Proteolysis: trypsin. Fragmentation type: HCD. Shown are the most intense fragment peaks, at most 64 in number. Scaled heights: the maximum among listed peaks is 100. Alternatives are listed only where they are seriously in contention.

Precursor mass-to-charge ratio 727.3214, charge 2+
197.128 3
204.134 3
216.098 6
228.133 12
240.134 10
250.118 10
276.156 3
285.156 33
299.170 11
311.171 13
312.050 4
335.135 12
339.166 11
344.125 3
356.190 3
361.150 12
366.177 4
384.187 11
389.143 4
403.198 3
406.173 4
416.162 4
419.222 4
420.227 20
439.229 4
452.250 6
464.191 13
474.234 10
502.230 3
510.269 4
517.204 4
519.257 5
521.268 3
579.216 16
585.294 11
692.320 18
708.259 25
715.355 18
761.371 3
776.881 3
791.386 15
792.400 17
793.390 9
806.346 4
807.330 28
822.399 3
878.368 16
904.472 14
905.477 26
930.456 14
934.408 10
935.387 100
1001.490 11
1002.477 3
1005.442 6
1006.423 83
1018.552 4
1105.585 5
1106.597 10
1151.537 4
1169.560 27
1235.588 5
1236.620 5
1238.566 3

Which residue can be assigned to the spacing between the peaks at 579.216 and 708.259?
The peaks are 129.043 apart, matching glutamine (Q) with deamidation with residue mass 129.043.

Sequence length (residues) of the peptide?
The peptide has 13 residues.

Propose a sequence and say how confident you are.
LGNYAGAVQ(deam)DC(cam)ER - confident

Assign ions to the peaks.
b3 285.156; internal GNY 335.135; internal GNYA 406.173; y3 464.191; b5-17 502.230; b5 519.257; y4 579.216; y5 708.259; y6 807.330; y7 878.368; y8 935.387; y9 1006.423
Likely interfering peptide: GAVAVSAAPGSAAPAAGSAPAAAEEK, 3+, precursor 727.04. Ions: b3 228.133; y2 276.156; b4 299.170; y10 930.456; y11 1001.490